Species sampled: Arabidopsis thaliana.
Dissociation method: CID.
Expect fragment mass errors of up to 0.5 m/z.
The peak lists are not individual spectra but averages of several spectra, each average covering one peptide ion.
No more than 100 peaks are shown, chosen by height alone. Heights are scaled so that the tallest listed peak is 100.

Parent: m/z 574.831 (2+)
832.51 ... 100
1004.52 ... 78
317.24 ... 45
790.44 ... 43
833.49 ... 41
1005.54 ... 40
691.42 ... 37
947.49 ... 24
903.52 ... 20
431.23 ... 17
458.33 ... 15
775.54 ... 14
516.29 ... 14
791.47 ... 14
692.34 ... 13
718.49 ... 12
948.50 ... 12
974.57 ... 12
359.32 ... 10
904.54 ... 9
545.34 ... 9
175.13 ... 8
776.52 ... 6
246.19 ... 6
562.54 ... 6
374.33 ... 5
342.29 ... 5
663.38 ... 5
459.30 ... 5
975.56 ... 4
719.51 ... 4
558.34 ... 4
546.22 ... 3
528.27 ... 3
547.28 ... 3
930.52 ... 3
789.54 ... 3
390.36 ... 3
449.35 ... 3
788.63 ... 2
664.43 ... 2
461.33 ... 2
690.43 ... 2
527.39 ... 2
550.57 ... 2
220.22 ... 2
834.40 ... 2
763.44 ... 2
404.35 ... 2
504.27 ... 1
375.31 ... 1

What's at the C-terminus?
Arginine, R.

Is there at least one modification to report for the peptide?
Yes, the peptide carries an iTRAQ 4-plex tag on the N-terminus.

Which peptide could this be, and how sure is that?
#1 [+144.1021]-GDGGLFVLAR, 99%

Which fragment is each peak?
y1: 175.13
y2: 246.19
y3: 359.32
y4: 458.33
y6: 718.49
y7: 775.54
y8: 832.51
y9: 947.49
b2: 317.24
b3: 374.33
b4: 431.23
b6: 691.42
b7: 790.44
b8: 903.52
b9: 974.57
y3-NH3: 342.29
y9-NH3: 930.52
a5: 516.29
a6: 663.38
b3 M+1: 375.31
y4 M+1: 459.30
b6 M+1: 692.34
y6 M+1: 719.51
y7 M+1: 776.52
b7 M+1: 791.47
y8 M+1: 833.49
b8 M+1: 904.54
y9 M+1: 948.50
b9 M+1: 975.56

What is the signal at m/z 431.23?
At m/z 431.23: b4, corresponding to the first 4 residues (GDGG), charge 1+.

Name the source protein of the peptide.
Probable plastid-lipid-associated protein 3, chloroplastic (PAP3, O82291), residues 359 to 368.